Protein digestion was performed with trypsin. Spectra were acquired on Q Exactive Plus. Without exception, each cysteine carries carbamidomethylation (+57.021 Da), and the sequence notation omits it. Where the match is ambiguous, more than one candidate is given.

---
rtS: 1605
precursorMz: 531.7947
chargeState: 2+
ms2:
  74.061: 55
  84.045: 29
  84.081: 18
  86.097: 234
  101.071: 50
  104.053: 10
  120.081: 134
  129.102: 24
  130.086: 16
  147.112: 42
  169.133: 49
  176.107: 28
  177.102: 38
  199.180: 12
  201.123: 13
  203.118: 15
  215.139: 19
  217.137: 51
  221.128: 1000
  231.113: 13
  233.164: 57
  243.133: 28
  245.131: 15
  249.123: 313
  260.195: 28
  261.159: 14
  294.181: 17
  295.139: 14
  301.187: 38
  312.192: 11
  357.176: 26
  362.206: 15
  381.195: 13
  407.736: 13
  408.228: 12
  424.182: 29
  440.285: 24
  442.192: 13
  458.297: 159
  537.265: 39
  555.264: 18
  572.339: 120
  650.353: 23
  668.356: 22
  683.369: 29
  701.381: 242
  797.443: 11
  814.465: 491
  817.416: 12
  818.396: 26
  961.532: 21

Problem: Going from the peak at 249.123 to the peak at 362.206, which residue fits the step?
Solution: The separation is 113.083, consistent with leucine or isoleucine (L/I) at residue mass 113.084.

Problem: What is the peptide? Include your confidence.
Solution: TFIENPTIK
Match confidence: 99%

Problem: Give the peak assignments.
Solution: y1 (147.112), y2 (260.195), y4 (458.297), y5 (572.339), y6 (701.381), y7 (814.465), y7 2+ (407.736), y8 (961.532), b2 (249.123), b3 (362.206), y1-H2O (129.102), y1-NH3 (130.086), y4-H2O (440.285), y6-H2O (683.369), y7-NH3 (797.443), b2-H2O (231.113), a1 (74.061), a2 (221.128), int TI (215.139), int FI-CO (233.164), int IE (243.133), int FI (261.159), int PTI-H2O (294.181), int PTI (312.192), int IEN (357.176), int ENPT (442.192), imm. E-H2O (84.045), imm. K-NH3 (84.081), imm. L/I (86.097), imm. F (120.081)

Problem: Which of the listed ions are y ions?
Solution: y1, y2, y4, y5, y6, y7 and y8.

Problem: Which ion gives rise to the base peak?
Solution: It is a2 at m/z 221.128: the first 2 residues (TF), charge 1+, minus CO.